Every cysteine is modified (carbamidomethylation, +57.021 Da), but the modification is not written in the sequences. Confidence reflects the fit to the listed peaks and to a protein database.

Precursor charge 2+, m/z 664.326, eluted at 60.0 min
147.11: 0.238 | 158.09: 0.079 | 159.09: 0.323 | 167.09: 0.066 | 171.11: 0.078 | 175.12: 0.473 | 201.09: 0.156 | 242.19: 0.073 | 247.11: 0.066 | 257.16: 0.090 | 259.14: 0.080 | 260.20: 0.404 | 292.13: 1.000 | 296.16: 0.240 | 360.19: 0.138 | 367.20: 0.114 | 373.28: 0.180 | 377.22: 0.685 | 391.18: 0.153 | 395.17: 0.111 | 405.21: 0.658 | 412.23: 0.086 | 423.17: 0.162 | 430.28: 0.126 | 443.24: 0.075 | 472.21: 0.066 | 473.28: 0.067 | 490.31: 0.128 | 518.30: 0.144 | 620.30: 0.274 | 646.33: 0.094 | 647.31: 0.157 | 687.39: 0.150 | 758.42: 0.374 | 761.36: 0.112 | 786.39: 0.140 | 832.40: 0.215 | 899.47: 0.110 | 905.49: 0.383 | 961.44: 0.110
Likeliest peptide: [+42.0106]-DAGHFAAADIAAR (confidence 0.25) or none of these (confidence 0.75)
Peak annotations:
175.12  y1
430.28  y4
687.39  y7
758.42  y8
905.49  y9
423.17  b4
158.09  y1-NH3
201.09  a2
395.17  a4

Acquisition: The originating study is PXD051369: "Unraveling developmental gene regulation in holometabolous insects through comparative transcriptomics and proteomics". Species: Bombyx mori. Conditions of this sample: material: whole animal; time: pupa, day 3 post-pupation; stage: pupa. Cleavage enzyme: trypsin. The peptide ions were fragmented by HCD; the mass spectrometer was Orbitrap Exploris 480.